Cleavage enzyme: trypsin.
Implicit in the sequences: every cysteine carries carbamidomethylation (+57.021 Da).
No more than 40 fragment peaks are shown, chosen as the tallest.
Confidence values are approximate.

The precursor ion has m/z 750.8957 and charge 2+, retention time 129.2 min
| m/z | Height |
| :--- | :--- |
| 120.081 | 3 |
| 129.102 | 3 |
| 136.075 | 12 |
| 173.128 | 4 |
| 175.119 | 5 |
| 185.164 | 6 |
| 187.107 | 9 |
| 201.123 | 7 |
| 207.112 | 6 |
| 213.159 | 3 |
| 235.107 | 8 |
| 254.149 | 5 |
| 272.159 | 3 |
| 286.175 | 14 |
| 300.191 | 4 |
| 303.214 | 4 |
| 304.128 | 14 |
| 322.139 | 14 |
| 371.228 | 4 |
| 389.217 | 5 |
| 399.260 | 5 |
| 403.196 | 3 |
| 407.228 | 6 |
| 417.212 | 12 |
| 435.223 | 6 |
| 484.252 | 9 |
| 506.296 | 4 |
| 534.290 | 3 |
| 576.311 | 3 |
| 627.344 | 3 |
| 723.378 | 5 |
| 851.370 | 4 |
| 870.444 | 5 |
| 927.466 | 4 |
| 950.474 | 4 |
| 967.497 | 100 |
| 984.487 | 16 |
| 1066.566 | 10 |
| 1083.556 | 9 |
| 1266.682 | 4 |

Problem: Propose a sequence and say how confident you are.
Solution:
#1 YASLVPFFGSEKR (prob. 99%)

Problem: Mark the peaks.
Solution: 967.497 -> y8, 322.139 -> b3, 304.128 -> b3-H2O, 136.075 -> Y immonium, 417.212 -> b4-H2O, 1066.566 -> y9, 484.252 -> y8(2+), 235.107 -> b2, 201.123 -> internal SL, 185.164 -> internal LV-CO, 407.228 -> a4, 435.223 -> b4, 207.112 -> a2, 870.444 -> y7, 175.119 -> y1, 254.149 -> internal ASL-H2O, 723.378 -> y6, 1266.682 -> y11, 506.296 -> a5, 173.128 -> internal SL-CO, 303.214 -> y2, 950.474 -> y8-NH3, 371.228 -> internal ASLV, 300.191 -> internal SLV, 576.311 -> y5, 213.159 -> internal LV, 120.081 -> F immonium, 534.290 -> b5, 272.159 -> internal ASL

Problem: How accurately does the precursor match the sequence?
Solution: The calculated value is m/z 750.8959, and the resulting error is -0.3 ppm.

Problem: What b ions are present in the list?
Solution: b2, b3, b4 and b5.

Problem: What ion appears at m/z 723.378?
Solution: The signal at m/z 723.378 is annotated y6: the last 6 residues (FGSEKR), charge 1+.

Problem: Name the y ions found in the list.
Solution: y1, y2, y5, y6, y7, y8, y9 and y11.